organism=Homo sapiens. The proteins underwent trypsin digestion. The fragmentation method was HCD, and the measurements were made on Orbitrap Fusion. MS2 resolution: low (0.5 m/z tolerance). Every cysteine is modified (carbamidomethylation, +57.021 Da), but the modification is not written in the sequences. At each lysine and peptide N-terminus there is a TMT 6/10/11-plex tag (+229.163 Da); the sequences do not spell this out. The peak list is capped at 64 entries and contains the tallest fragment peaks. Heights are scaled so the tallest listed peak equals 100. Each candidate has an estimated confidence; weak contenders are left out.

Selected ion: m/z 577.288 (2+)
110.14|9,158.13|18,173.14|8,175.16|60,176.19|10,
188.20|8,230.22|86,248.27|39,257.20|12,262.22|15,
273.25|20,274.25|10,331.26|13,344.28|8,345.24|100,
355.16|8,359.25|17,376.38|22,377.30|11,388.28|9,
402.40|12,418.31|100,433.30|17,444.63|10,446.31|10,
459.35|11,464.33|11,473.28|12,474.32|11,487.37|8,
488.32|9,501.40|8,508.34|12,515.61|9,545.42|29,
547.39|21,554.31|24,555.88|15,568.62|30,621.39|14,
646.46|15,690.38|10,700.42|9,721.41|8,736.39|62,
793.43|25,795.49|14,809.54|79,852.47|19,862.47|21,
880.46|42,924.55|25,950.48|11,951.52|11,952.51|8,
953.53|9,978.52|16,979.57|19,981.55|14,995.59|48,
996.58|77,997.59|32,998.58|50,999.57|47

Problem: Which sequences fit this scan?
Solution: M(ox)SESELGR
How sure: 95%

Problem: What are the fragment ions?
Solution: 175.16 [y1+]; 345.24 [y3+]; 690.38 [y6+]; 464.33 [b2+]; 809.54 [b5+]; 979.57 [b7+]; 158.13 [y1-NH3+]; 446.31 [b2-H2O+]; 568.62 [p-H2O++]

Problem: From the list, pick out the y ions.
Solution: y1, y3 and y6.

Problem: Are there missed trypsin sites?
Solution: None were missed.

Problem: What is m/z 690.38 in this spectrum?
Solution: The ion y6+ gives the peak at m/z 690.38; it corresponds to the last 6 residues (ESELGR), charge 1+.